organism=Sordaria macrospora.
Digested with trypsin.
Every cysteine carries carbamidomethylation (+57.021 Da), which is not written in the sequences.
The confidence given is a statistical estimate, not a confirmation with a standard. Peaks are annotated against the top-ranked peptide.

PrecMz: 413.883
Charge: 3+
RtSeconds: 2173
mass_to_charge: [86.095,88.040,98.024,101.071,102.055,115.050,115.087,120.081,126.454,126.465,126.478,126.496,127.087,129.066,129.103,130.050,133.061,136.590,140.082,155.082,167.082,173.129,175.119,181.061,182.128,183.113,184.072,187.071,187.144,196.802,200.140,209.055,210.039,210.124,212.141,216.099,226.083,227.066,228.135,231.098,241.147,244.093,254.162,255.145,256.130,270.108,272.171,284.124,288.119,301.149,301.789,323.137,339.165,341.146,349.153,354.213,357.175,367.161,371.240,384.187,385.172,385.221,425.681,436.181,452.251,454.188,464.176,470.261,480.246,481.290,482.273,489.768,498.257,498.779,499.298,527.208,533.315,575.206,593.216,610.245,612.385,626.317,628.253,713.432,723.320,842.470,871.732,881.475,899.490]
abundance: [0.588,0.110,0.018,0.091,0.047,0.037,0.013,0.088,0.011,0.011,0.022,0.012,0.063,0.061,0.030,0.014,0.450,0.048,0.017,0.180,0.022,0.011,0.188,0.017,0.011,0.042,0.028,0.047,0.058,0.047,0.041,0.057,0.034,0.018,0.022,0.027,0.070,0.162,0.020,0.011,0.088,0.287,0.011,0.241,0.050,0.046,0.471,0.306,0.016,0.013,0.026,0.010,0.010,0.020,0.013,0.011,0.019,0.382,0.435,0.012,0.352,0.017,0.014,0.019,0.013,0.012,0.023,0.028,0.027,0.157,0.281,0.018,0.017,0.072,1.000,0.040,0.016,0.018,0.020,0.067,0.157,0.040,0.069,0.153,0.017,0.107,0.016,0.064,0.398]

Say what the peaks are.
| m/z | ion |
|---|---|
| 175.12 | y1+ |
| 272.17 | y2+ |
| 136.59 | y2++ |
| 371.24 | y3+ |
| 499.30 | y4+ |
| 612.39 | y5+ |
| 713.43 | y6+ |
| 842.47 | y7+ |
| 899.49 | y8+ |
| 498.78 | y9++ |
| 244.09 | b2+ |
| 341.15 | b3+ |
| 527.21 | b5+ |
| 628.25 | b6+ |
| 254.16 | y2-H2O+ |
| 255.15 | y2-NH3+ |
| 354.21 | y3-NH3+ |
| 481.29 | y4-H2O+ |
| 482.27 | y4-NH3+ |
| 881.48 | y8-H2O+ |
| 489.77 | y9-H2O++ |
| 226.08 | b2-H2O+ |
| 227.07 | b2-NH3+ |
| 323.14 | b3-H2O+ |
| 610.25 | b6-H2O+ |
| 88.04 | a1+ |
| 216.10 | a2+ |
| 127.09 | int(PG-CO) |
| 155.08 | int(PG) |
| 187.07 | int(GE) |
| 200.14 | int(QV-CO) |
| 228.14 | int(QV) |
| 231.10 | int(ET) |
| 270.11 | int(GET-H2O) |
| 284.12 | int(PGE) |
| 288.12 | int(GET) |
| 385.17 | int(PGET) |
| 498.26 | int(PGETL) |
| 626.32 | int(PGETLQ) |
| 86.10 | imm(L/I) |
| 101.07 | imm(Q) |
| 102.06 | imm(E) |

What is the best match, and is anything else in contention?
DQPGETLQVPR
Certainty: 99%
Other candidates: none in contention

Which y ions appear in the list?
y1, y2, y3, y4, y5, y6, y7, y8 and y9.